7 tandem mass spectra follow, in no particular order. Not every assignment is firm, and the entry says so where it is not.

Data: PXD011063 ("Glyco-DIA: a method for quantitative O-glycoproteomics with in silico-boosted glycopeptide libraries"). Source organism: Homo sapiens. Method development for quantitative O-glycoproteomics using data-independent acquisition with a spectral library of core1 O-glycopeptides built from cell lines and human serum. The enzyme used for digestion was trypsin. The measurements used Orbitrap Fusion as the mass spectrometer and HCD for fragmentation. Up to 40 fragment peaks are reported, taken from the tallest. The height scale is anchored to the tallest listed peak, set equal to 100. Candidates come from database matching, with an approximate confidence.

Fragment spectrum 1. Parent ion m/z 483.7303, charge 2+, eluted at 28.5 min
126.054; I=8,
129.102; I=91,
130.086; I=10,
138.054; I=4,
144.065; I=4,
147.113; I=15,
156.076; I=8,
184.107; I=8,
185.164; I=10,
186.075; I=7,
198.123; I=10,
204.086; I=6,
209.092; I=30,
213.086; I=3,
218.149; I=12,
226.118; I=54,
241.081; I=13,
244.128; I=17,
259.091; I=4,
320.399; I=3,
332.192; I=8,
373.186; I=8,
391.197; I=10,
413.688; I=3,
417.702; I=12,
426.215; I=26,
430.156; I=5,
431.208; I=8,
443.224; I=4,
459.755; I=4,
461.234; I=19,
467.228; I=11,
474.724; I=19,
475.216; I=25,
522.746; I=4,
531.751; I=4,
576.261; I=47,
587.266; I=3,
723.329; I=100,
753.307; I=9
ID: DKFDENAK
Estimated confidence: 99%
Alternatives: n/a
Ion assignments: y1-H2O+ (129.102); y1-NH3+ (130.086); y1+ (147.113); y2+ (218.149); b2-H2O+ (226.118); b2+ (244.128); y3+ (332.192); b3-H2O+ (373.186); b3+ (391.197); y7-NH3++ (417.702); y7++ (426.215); int. DENA (430.156); y4-H2O+ (443.224); y4+ (461.234); parent-H2O++ (474.724); parent-NH3++ (475.216); y5+ (576.261); y6+ (723.329)

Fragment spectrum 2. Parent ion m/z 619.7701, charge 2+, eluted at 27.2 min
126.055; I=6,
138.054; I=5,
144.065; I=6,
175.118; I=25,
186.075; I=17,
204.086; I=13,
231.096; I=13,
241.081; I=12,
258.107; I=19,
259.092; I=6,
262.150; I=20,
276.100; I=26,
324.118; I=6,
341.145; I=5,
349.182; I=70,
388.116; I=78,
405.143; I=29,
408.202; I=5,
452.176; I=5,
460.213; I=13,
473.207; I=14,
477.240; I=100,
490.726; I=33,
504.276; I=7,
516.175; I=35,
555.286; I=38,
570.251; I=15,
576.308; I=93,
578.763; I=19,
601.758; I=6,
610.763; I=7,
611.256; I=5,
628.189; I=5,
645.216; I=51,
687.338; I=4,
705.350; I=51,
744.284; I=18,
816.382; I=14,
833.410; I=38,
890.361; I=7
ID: Q[+0.9840]EM[+15.9949]QEVQSSR
Estimated confidence: 99%
Alternatives: n/a
Ion assignments: y1+ (175.118); a2+ (231.096); b2-H2O+ (241.081); int. QE (258.107); b2+ (259.092); y2+ (262.150); int. M[+15.9949]Q (276.100); y3+ (349.182); b3-H2O+ (388.116); int. EM[+15.9949]Q (405.143); y7-H2O++ (408.202); y4-NH3+ (460.213); y4+ (477.240); y8++ (490.726); b4-H2O+ (516.175); y5+ (576.308); parent-H2O++ (610.763); parent-NH3++ (611.256); b5-H2O+ (645.216); y6-H2O+ (687.338); y6+ (705.350); b6-H2O+ (744.284); y7-NH3+ (816.382); y7+ (833.410); b7+ (890.361)

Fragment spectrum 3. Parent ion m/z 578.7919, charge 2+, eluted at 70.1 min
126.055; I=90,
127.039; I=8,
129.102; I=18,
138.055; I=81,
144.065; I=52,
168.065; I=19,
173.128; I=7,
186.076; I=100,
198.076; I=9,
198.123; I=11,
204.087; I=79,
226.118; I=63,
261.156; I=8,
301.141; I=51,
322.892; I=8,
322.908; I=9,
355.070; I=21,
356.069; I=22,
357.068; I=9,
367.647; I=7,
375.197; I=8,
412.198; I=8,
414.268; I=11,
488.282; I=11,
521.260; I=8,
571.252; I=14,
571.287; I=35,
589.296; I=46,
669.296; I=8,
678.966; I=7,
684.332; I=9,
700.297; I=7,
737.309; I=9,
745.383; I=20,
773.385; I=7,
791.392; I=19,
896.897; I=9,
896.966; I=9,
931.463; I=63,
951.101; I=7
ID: PQWEQLNNK
Estimated confidence: 99%
Alternatives: n/a
Ion assignments: y1-H2O+ (129.102); a2+ (198.123); b2+ (226.118); y2+ (261.156); y3+ (375.197); b3+ (412.198); y4+ (488.282); y8-H2O++ (521.260); b5+ (669.296); y6+ (745.383); y7+ (931.463)

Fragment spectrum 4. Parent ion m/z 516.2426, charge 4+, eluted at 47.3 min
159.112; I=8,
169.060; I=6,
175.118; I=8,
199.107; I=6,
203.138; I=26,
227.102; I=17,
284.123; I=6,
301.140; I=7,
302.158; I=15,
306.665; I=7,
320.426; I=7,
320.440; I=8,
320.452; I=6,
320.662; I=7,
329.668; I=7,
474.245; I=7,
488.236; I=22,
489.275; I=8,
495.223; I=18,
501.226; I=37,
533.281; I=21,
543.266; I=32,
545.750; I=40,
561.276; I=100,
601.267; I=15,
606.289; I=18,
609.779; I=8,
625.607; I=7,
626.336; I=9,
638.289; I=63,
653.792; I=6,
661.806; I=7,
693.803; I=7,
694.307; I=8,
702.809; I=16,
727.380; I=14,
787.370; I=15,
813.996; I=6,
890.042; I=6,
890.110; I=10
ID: RPYGSPEGQDTM[+15.9949]THNSLR
Estimated confidence: 99%
Alternatives: n/a
Ion assignments: y1+ (175.118); int. PE-CO (199.107); int. PE (227.102); int. PEG (284.123); b6-H2O++ (320.662); b6++ (329.668); b4+ (474.245); y8++ (488.236); y4+ (489.275); y13+++ (501.226); a5+ (533.281); b5-H2O+ (543.266); y9++ (545.750); b5+ (561.276); y10-NH3++ (601.267); y11-CH4SO++ (606.289); y10++ (609.779); y5+ (626.336); y11++ (638.289); y12-H2O++ (693.803); y12-H2O++ M+1 (694.307); y12++ (702.809); y6+ (727.380); b7+ (787.370)

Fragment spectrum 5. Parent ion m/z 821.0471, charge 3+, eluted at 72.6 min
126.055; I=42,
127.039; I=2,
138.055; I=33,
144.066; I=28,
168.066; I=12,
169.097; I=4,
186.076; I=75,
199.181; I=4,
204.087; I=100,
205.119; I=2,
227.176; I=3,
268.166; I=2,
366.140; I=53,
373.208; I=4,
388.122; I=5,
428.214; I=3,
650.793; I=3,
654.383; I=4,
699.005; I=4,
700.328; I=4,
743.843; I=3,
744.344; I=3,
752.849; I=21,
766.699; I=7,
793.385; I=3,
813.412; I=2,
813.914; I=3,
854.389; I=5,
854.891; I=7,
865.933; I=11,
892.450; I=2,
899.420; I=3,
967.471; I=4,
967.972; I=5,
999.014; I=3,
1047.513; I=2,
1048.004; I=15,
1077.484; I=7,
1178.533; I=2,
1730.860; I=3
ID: none found

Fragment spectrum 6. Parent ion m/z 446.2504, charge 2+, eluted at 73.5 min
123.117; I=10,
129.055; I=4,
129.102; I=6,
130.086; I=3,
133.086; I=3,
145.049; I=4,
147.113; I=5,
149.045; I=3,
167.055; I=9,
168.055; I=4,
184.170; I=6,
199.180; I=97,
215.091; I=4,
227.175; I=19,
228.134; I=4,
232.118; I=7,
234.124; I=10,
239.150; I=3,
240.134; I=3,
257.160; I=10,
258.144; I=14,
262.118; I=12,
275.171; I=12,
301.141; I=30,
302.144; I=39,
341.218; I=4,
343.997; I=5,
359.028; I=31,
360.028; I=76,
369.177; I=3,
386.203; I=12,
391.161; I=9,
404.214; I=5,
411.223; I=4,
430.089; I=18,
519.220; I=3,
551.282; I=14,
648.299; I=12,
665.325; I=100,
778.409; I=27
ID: IINFEQK
Estimated confidence: 99%
Alternatives: n/a
Ion assignments: y1-H2O+ (129.102); y1-NH3+ (130.086); y1+ (147.113); a2+ (199.180); b2+ (227.175); int. IN (228.134); int. NF-CO (234.124); y2-H2O+ (257.160); y2-NH3+ (258.144); int. NF (262.118); y2+ (275.171); b3+ (341.218); y3-H2O+ (386.203); int. NFE (391.161); y3+ (404.214); int. NFEQ (519.220); y4+ (551.282); y5-NH3+ (648.299); y5+ (665.325); y6+ (778.409)

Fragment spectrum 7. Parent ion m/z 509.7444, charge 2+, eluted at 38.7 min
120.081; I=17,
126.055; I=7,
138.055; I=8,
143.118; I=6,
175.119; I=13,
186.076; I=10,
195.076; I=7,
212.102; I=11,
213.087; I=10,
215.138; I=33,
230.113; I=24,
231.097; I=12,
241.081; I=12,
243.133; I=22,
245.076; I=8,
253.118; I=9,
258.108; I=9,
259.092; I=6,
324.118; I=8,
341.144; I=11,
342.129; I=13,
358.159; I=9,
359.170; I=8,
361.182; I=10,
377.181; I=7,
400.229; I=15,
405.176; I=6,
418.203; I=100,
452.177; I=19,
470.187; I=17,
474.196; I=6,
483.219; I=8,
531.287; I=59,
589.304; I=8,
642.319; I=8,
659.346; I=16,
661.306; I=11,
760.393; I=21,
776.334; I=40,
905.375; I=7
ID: EETQIGGER
Estimated confidence: 99%
Alternatives: n/a
Ion assignments: y1+ (175.119); int. TQ-H2O (212.102); int. TQ (230.113); a2+ (231.097); b2-H2O+ (241.081); b2+ (259.092); b3-H2O+ (342.129); y3+ (361.182); y4+ (418.203); b4-H2O+ (470.187); y5+ (531.287); y6-NH3+ (642.319); y6+ (659.346); y7+ (760.393)